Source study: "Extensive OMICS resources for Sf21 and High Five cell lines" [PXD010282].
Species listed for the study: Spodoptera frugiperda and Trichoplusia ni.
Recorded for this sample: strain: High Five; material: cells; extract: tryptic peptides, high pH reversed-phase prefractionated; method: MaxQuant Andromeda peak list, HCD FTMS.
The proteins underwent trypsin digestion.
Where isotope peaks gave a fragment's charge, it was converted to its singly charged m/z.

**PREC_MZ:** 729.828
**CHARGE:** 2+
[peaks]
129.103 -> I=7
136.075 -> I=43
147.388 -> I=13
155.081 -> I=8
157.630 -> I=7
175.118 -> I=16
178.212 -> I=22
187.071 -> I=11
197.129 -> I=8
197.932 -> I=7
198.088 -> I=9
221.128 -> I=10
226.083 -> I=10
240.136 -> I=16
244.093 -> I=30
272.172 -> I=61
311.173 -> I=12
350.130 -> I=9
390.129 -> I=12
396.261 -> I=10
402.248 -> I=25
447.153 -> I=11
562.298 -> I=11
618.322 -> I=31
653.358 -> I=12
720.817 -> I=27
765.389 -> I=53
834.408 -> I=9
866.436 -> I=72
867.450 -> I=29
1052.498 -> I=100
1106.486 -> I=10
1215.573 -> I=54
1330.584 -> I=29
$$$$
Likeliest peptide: QDYGETFTDNIR
Conf.: confident, 99%
Monoisotopic mass: 1457.6423 Da | Explained intensity: 66% | Backbone bonds with an ion: 8 of 11 | Protein: Protein misato (LOC113502532, A0A7E5WIH3) | Location: 172-183 | Organism: Trichoplusia ni | Precursor neutral mass: 1457.641 Da | Residues whose order the peaks leave open: G4-E5, T8-D9, N10-I11
Peaks accounted for: Y immonium 136.075, y1 175.118, int(GE) 187.071, b2-18 226.083, b2 244.093, b3-17 390.129, y3 402.248, b4-17 447.153, y5 618.322, precursor-18^2+ 720.817, y6 765.389, y7 866.436, y9 1052.498, y10 1215.573, y11 1330.584